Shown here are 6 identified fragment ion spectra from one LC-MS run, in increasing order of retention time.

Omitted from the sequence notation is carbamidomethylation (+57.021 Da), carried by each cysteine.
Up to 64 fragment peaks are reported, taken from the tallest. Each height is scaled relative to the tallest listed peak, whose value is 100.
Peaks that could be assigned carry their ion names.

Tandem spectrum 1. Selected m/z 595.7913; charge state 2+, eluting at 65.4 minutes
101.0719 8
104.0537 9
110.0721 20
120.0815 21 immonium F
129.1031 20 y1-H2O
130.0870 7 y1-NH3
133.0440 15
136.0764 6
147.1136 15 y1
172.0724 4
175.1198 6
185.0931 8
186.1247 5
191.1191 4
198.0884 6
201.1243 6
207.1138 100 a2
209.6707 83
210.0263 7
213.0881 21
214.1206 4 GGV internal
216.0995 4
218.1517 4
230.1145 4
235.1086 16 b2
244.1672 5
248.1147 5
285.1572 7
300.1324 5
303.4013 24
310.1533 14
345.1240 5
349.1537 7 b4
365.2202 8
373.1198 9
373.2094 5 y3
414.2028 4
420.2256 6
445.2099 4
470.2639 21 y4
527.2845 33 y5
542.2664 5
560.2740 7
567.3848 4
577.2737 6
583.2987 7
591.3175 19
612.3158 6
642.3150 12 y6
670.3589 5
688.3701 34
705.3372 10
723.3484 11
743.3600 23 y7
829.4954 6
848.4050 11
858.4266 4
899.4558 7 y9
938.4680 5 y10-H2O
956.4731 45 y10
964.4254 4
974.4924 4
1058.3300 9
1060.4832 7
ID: SFGGVTN(deam)GPPEK
ID confidence: 99%
Modified residues: deamidation on N7 | Order taken from the database: S1-F2, P10-E11

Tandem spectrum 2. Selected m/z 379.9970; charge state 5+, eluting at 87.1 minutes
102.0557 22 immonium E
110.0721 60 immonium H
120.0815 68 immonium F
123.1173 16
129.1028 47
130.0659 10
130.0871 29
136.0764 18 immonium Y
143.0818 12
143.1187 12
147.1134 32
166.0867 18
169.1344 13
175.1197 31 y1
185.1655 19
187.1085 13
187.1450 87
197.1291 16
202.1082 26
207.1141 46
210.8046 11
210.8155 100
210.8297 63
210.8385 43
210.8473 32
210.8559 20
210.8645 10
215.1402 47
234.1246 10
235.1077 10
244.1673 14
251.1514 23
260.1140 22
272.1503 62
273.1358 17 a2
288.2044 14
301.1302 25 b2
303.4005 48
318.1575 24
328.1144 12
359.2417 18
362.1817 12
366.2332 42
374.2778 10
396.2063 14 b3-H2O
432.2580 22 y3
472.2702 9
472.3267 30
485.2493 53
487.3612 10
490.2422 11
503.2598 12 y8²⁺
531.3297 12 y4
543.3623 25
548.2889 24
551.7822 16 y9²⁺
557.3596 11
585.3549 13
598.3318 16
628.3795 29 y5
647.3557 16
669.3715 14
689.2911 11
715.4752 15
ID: HYIELHPDDFPVKER picked at isotope +1
ID confidence: 85%
Could also be: something unlisted 15%
Modified residues: none | Taxon: Drosophila melanogaster | Order taken from the database: H1-Y2, I3-H6, D8-F10, K13-E14

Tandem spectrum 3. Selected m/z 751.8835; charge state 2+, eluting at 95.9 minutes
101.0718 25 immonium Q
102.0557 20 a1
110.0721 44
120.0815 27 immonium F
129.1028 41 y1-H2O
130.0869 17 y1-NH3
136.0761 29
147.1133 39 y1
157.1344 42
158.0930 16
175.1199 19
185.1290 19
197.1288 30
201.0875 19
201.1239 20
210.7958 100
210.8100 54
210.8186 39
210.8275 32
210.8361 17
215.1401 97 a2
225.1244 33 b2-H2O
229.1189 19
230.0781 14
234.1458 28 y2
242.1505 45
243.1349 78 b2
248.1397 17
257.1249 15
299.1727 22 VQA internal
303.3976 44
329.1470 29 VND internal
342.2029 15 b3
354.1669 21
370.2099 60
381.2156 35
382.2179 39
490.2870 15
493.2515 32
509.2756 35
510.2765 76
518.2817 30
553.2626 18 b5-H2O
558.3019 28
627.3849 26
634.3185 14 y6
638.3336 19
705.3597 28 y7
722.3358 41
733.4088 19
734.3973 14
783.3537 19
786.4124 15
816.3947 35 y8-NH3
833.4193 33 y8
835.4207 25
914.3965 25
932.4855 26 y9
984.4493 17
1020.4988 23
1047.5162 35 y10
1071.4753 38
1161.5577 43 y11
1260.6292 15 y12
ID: ELVNDVQAD(-h2o)GFVSK
ID confidence: 85%
Could also be: something unlisted 15%
Modified residues: dehydration on D9 | Taxon: Drosophila melanogaster | Order taken from the database: E1-L2, D9-V12

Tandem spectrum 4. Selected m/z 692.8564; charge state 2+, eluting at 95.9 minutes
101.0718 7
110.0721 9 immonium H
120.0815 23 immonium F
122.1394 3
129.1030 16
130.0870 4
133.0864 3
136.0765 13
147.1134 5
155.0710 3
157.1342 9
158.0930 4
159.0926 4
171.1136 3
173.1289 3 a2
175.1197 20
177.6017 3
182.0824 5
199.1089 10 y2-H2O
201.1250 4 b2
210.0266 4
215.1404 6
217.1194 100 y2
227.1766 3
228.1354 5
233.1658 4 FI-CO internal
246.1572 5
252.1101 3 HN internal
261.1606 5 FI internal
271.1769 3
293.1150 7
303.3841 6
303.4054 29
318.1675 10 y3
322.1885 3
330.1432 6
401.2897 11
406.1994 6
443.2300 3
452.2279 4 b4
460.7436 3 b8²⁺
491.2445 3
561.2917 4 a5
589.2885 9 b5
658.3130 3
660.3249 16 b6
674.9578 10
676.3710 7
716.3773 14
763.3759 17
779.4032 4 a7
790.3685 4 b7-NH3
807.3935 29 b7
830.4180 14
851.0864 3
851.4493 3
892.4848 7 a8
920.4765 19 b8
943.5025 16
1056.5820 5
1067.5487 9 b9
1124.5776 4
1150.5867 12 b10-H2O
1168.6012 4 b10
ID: SLHNHAFIFTPT
ID confidence: 99%
Modified residues: none | Peptide ends: one end was not made by the enzyme | Order taken from the database: S1-L2, H3-N4, P11-T12

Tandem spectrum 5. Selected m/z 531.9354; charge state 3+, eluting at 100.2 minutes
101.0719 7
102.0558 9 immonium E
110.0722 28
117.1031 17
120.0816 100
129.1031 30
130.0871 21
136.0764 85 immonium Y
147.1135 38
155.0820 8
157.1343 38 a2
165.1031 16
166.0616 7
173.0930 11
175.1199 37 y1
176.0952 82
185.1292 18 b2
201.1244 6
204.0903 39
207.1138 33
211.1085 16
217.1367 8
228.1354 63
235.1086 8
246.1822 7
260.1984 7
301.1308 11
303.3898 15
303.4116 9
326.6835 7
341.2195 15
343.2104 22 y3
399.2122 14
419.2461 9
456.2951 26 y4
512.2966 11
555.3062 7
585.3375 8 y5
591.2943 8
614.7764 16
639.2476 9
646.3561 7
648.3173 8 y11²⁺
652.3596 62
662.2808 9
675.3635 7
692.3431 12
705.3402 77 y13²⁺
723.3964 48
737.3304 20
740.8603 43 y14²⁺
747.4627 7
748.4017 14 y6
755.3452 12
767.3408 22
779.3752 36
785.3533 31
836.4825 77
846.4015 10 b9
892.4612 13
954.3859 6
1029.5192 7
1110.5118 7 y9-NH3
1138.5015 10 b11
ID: LAGGPAIEDYELPAR, carrying a sodium ion in place of a proton (+21.982 Da) at an undetermined site
ID confidence: 90%

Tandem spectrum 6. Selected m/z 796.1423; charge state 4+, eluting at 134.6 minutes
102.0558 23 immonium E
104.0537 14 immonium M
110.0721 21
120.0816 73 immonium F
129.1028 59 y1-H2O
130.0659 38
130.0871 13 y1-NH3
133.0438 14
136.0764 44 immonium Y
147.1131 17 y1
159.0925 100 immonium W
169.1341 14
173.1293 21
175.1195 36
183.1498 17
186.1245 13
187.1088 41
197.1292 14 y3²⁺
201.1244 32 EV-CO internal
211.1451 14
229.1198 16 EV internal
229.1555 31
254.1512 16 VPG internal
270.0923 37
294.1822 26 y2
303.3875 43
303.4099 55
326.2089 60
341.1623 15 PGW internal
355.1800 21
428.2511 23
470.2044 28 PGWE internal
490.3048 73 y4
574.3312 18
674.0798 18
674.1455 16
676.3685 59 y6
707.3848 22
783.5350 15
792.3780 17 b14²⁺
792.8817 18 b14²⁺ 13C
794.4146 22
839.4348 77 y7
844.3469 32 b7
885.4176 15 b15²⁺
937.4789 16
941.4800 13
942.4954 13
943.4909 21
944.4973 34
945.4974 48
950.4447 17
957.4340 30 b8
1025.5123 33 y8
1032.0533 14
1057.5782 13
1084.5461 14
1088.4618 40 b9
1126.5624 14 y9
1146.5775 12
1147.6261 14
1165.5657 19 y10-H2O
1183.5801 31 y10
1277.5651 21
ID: NRDEEAELMKNVPGWEVGTWYGEPVFK picked at isotope +1
ID confidence: 98%
Modified residues: none | Taxon: Drosophila melanogaster | Order taken from the database: N1-E7, K10-G14, E16-V17, G22-E23

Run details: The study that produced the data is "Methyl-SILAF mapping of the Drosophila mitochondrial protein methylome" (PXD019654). Sample source (organism): Drosophila melanogaster. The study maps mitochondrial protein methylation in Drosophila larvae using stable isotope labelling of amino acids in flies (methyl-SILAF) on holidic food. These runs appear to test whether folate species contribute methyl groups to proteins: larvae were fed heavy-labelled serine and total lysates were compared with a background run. The protease used was trypsin. Peptides were fragmented with HCD.